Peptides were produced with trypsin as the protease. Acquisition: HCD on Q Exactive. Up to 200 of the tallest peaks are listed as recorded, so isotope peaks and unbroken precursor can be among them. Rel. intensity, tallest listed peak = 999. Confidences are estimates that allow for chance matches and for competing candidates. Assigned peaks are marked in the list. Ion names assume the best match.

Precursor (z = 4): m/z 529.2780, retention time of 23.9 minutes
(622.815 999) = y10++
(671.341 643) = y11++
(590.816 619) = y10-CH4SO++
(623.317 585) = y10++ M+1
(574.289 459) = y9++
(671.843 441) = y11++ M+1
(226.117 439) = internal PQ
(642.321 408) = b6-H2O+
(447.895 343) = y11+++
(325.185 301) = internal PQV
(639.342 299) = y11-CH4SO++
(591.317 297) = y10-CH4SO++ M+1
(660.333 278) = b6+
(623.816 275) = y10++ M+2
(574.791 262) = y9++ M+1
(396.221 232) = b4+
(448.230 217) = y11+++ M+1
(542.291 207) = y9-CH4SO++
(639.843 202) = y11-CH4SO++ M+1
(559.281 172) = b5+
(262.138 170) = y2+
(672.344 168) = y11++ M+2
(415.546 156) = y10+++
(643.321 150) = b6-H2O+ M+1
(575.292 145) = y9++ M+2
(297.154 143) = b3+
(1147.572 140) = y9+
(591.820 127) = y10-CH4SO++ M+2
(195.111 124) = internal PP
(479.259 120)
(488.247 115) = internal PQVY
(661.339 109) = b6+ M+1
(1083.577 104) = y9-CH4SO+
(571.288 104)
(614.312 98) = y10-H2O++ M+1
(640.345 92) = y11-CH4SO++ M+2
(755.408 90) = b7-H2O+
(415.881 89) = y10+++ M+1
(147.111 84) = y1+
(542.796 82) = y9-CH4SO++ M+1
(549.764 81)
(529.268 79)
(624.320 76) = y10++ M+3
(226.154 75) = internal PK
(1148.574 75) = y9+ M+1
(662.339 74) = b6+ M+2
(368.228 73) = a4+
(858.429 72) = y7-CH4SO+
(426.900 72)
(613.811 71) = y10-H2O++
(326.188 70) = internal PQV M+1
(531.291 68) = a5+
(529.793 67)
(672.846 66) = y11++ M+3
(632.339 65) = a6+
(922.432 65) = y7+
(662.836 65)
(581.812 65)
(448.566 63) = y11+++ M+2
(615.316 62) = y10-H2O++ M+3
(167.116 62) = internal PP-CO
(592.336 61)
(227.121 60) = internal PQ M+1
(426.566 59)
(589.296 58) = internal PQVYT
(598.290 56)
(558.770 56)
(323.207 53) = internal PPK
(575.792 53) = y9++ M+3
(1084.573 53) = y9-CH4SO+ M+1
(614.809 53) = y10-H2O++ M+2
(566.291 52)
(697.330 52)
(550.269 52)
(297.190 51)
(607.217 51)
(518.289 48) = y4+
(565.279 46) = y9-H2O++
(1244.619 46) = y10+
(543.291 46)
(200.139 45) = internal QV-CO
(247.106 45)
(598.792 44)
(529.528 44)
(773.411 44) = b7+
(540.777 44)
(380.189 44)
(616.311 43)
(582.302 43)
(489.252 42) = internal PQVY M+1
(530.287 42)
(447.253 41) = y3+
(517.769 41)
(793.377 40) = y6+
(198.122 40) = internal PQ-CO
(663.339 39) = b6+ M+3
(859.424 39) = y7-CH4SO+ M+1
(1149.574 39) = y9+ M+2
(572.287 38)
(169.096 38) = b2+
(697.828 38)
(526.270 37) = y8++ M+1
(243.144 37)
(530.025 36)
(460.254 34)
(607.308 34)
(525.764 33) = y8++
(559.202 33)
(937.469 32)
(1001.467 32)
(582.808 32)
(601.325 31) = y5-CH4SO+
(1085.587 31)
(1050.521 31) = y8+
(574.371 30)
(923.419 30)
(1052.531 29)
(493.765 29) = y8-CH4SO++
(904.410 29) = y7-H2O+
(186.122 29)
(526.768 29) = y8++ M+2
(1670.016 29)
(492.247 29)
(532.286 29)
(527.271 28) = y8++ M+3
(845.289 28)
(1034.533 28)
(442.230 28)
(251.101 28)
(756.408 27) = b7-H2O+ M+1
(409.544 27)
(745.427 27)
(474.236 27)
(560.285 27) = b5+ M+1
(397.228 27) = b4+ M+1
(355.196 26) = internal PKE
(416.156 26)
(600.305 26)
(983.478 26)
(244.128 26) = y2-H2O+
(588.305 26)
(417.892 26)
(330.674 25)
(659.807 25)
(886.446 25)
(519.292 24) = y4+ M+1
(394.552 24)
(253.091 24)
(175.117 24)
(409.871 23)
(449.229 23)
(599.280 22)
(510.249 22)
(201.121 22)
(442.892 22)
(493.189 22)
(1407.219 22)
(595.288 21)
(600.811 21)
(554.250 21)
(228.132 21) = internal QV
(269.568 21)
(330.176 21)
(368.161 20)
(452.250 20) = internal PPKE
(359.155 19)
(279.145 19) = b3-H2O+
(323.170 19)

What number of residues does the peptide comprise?
A total of 18 residues.

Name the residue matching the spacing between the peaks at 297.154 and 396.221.
Peak-to-peak difference 99.067; matches valine (V), residue mass 99.068.

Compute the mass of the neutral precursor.
The expression (m/z − 1.00728) × 4 evaluates to 2113.083 Da.

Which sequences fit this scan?
  APQVYTIPPPKEQM[+15.9949]AK[+57.0215]DK - 90%

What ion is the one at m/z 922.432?
m/z 922.432 is identified as y7+, representing the last 7 residues (EQMAKDK), charge 1+.

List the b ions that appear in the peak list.
b2, b3, b4, b5, b6 and b7.

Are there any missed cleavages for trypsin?
1 altogether: after K11.